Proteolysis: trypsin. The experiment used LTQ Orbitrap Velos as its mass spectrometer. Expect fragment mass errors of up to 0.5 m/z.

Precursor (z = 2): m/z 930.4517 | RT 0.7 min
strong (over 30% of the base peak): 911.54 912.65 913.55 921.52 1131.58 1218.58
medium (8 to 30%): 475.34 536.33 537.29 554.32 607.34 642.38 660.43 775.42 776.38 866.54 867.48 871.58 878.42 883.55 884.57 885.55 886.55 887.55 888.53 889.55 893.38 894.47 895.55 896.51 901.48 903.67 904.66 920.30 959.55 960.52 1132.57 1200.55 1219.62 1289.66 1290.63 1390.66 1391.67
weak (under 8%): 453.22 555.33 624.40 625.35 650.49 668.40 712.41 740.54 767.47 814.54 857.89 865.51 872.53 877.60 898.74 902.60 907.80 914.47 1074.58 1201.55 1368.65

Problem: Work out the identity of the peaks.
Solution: 475.34 [y4] | 660.43 [y6] | 775.42 [y7] | 888.53 [y8] | 959.55 [y9] | 1074.58 [y10] | 1131.58 [y11] | 1218.58 [y12] | 1289.66 [y13] | 1390.66 [y14] | 866.54 [y18++] | 642.38 [b7] | 901.48 [b10] | 1200.55 [b13] | 453.22 [b5-NH3] | 554.32 [b6-NH3] | 624.40 [b7-H2O] | 625.35 [b7-NH3] | 712.41 [b8-NH3] | 1368.65 [b15-NH3] | 921.52 [parent-H2O++] | 776.38 [y7 M+1] | 889.55 [y8 M+1] | 902.60 [b10 M+1] | 960.52 [y9 M+1] | 1132.57 [y11 M+1] | 1219.62 [y12 M+1] | 1290.63 [y13 M+1] | 1391.67 [y14 M+1]

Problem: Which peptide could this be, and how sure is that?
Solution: QAAAQTASGDALDNATLNK (confidence 0.99)

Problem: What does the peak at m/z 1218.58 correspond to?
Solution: That peak, m/z 1218.58, is y12: the last 12 residues (SGDALDNATLNK), charge 1+.